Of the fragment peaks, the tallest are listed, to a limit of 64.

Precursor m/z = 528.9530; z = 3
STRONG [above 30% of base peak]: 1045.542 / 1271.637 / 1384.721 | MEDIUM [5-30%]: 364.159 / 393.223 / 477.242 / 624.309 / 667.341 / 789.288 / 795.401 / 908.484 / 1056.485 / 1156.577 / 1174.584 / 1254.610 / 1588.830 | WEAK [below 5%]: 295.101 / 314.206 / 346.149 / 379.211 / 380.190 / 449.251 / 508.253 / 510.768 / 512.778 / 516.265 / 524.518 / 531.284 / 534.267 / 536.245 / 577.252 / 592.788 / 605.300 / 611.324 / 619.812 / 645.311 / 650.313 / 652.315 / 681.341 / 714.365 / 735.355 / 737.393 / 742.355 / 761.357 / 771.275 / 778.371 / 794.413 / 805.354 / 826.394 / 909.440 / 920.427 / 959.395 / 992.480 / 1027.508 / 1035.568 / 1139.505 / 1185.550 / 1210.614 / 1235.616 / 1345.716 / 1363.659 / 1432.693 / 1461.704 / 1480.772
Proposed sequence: SLLPEHIQHHFAR
ID confidence: very high, 99%
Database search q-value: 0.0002 | Organism: Mus musculus | Measured neutral mass: 1583.837 Da | Order not shown by the fragments: S1-L2, F11-R13
Annotated peaks: 393.223 y3 +FAR, 667.341 y5 +HH, 795.401 y6 +Q, 908.484 y7 +I, 1045.542 y8 +H, 1174.584 y9 +E, 1271.637 y10 +P, 1384.721 y11 +L, 314.206 b3 +SLL, 650.313 y5-NH3, 778.371 y6-NH3, 1156.577 y9-H2O, 1254.610 y10-NH3, 1480.772 y12-NH3, 346.149 internal PEH-H2O, 364.159 internal PEH, 379.211 internal HIQ, 380.190 internal EHI, 477.242 internal LPEH, 508.253 internal EHIQ, 516.265 internal HIQH, 605.300 internal PEHIQ

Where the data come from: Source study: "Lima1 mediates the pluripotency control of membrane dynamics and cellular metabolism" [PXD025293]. The sample derives from Mus musculus. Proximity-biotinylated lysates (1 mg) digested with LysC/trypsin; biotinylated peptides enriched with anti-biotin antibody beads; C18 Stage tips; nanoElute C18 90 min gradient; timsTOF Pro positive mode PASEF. Experimental condition: treatment: proximity-dependent biotinylation of Lima1 interactors; extract: anti-biotin antibody enrichment of biotinylated peptides. Protein cleavage by trypsin. Mass spectrometer: timsTOF Pro. These are deconvoluted peaks, so an ion of higher charge, the precursor included, can appear at its 1+ m/z.